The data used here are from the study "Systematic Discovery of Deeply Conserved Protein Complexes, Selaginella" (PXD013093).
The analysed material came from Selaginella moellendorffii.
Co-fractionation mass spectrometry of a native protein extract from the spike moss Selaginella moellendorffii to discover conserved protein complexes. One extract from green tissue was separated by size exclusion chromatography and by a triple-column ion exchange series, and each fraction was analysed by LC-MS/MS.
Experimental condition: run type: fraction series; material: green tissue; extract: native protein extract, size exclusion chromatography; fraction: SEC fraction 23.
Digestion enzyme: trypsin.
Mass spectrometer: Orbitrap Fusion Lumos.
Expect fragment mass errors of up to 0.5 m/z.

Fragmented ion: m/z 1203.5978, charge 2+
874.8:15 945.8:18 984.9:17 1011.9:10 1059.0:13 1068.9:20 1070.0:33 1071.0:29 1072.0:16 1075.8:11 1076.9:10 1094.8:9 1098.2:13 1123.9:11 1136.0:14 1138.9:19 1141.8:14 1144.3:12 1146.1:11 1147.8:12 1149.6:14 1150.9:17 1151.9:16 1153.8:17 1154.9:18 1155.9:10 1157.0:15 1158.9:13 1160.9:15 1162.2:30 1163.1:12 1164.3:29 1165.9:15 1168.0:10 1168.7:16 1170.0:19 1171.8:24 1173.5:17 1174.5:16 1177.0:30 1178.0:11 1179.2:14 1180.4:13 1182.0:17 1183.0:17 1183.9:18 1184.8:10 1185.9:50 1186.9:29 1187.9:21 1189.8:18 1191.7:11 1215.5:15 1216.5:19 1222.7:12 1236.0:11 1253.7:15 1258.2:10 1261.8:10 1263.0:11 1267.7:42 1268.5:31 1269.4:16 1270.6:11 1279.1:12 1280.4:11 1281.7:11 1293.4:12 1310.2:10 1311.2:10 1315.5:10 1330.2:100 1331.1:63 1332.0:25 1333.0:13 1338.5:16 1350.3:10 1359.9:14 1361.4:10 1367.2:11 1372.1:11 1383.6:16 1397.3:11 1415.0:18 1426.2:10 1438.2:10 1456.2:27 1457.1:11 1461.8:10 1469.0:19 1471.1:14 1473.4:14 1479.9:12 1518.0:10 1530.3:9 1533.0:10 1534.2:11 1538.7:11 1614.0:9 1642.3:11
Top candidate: AYVEGDASSASYFLAGAAITGGTVK
Probability correct: 90%
Modified residues: none | Chemical formula: C107H164N26O37 | Precursor mass error: +2.5 ppm | Bond coverage: 2 of 24 | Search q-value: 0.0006 | Residues the ladder does not order: A1-S8, S9-L14, A15-K25
Assigned peaks:
b14 1461.8
y17 1614.0